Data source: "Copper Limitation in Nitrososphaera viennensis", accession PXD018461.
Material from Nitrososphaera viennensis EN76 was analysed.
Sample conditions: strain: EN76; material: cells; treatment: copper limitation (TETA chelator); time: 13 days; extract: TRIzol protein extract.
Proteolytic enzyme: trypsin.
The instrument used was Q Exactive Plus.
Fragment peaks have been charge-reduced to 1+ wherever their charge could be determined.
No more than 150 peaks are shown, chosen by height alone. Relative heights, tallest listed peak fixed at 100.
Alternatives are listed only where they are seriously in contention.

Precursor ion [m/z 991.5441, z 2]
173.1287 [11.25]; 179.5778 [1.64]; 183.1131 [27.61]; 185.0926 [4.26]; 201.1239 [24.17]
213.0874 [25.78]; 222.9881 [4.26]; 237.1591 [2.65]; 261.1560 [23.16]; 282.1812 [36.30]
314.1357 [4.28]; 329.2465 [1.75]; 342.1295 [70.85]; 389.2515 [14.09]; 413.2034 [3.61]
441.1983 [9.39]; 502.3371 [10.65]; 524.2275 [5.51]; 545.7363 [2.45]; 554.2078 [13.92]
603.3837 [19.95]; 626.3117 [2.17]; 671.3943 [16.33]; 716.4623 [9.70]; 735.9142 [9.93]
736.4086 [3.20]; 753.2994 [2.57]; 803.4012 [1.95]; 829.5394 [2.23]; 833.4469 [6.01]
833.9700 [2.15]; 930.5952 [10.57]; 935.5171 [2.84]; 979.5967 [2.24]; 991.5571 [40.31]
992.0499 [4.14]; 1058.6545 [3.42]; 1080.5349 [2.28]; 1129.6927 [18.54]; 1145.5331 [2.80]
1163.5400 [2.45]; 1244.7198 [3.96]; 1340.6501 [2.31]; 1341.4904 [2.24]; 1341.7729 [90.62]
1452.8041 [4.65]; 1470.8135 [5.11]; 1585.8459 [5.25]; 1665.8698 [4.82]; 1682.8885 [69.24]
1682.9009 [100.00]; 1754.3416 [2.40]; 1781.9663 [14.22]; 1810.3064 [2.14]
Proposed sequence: VTVPDEPDAQTLLTLKNK (99%)
Chemical formula: C87H148N22O30 | Precursor error: +0.2 ppm | Matched intensity: 78% | Taxon: Nitrososphaera viennensis | Order taken from the database: V1-T2, T11-L12, N17-K18
Explained peaks: a2 (173.1287), b2-H2O (183.1131), int PD-CO (185.0926), b2 (201.1239), int PD (213.0874), y2 (261.1560), b3-H2O (282.1812), int PDE (342.1295), y3 (389.2515), int TVPD (413.2034), int VPDE (441.1983), y4 (502.3371), int PDEPD (554.2078), y5 (603.3837), int PDAQTL (626.3117), y12^2+ (671.3943), y6 (716.4623), y13^2+ (735.9142), y15-NH3^2+ (833.4469), y8 (930.5952), y9 (1058.6545), y10 (1129.6927), y11 (1244.7198), y12 (1341.7729), y13-H2O (1452.8041), y13 (1470.8135), y14 (1585.8459), y15-NH3 (1665.8698), y15 (1682.9009), y16 (1781.9663)